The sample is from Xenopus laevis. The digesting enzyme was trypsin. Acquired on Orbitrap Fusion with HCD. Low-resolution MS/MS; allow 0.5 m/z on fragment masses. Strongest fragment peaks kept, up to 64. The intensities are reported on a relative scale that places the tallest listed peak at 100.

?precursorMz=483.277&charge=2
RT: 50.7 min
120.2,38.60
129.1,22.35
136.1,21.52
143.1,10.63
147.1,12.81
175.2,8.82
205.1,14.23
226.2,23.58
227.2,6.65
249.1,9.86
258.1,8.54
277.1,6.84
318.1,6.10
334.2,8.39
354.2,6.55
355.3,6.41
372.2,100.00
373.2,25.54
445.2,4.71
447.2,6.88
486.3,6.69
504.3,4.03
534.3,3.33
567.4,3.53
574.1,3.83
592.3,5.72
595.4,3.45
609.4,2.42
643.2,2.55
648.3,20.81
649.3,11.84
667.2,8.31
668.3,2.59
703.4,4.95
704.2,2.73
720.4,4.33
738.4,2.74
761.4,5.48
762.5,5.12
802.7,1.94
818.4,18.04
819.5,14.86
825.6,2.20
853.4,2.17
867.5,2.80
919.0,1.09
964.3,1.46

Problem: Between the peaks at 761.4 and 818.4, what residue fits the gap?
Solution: The separation is 57.0, consistent with glycine (G) at residue mass 57.0.

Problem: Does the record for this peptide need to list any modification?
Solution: No.

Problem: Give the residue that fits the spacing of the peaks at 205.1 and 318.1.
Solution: Observed difference: 113.0. Matching residue: leucine or isoleucine (L/I). Residue mass: 113.1.

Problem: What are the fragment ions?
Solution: y1-18 129.1; imm(Y) 136.1; y1 147.1; b2 205.1; y2-17 258.1; b3 318.1; y3-18 354.2; y3 372.2; y3 isotope 373.2; y5 648.3; y6 761.4; y7 818.4

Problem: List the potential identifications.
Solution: {"FGIYLPQK": "99%"}

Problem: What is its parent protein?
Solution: S-formylglutathione hydrolase (esd.L, Q642Q6), residues 32 to 39; number of other genes with the same peptide: 2.

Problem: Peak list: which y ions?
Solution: y1, y3, y5, y6 and y7.

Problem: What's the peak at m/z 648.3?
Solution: The peak at m/z 648.3 is assigned to y5, which represents the last 5 residues (YLPQK), charge 1+.

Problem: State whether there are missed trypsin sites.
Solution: The peptide contains none.